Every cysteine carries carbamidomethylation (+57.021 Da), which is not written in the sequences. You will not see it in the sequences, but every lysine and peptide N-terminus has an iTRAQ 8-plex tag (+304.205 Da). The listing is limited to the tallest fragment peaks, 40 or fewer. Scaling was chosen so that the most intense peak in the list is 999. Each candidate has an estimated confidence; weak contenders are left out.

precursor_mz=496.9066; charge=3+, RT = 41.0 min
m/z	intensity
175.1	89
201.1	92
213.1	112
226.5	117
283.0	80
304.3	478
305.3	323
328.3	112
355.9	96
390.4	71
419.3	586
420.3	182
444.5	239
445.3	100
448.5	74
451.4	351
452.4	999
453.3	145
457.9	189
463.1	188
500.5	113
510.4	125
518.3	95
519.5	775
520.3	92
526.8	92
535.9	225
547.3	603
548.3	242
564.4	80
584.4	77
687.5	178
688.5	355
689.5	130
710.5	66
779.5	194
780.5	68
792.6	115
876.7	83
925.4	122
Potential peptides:
1. M[Oxidation]PDDYGAPRF	90%
Monoisotopic mass: 1487.7022 Da
Intensity explained: 60%
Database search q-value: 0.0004
Order not shown by the fragments: P2-D4, R9-F10
Ion assignments: 419.3 y3 +PRF; 547.3 y5 +GA; 710.5 y6 +Y; 355.9 y6²⁺; 519.5 y9²⁺ +PDD; 452.4 b1 +M[Oxidation]; 779.5 b4 +PDD; 390.4 b4²⁺; 500.5 b6²⁺ +YG; 535.9 b7²⁺ +A; 584.4 b8²⁺ +P; 304.3 y2-H2O; 510.4 y9-H2O²⁺; 420.3 y3+i; 453.3 b1+i; 548.3 y5+i; 780.5 b4+i

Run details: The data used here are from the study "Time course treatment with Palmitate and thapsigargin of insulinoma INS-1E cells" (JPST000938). The origin of the sample is Rattus rattus. Recorded for this sample: material: INS-1E insulinoma cells; strain: INS-1E. Digested with trypsin. Run on LTQ Orbitrap Velos, fragmented with CID. Fragment masses are of low resolution, good to about 0.5 m/z.